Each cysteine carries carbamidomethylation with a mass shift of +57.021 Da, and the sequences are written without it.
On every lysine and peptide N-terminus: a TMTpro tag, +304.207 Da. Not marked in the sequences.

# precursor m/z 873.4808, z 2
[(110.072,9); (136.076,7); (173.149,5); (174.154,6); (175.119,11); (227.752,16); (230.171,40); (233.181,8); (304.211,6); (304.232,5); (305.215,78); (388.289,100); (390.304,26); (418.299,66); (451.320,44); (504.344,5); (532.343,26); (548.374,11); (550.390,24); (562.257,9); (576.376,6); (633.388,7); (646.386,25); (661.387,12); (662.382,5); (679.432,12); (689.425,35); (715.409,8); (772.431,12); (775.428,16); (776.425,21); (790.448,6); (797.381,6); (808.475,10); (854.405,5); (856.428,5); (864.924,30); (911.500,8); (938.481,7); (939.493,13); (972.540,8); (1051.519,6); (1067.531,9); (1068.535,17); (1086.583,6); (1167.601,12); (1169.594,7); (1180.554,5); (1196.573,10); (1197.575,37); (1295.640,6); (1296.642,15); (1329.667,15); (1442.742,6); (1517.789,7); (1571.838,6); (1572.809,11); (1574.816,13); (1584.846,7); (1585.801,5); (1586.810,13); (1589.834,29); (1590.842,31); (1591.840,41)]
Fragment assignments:
- intact tag, 305.215
- b1, 418.299
- y1, 451.320
- b2, 532.343
- a1, 390.304
- y2, 550.390
- b4, 775.428
- y3, 679.432
- b3, 661.387
- y4, 808.475
- b7, 1196.573
- b6, 1067.531
- imm Y, 136.076
- a3, 633.388
- b5, 938.481
- b8, 1295.640
- a2, 504.344
Shortlist:
1. LNENYEEVK 0.99
Mass error: -1.3 ppm
Intensity explained: 34%
Bonds covered: 8 of 8
From protein: Centromere-associated protein E (CENPE, Q02224)
Protein's organism: Homo sapiens
Order not fixed by the main ion series: none

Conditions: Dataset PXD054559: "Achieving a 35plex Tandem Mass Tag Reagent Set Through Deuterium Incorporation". Source species: Homo sapiens. Recorded for this sample: material: cells. Proteins were digested with trypsin. Fragmentation mode: HCD.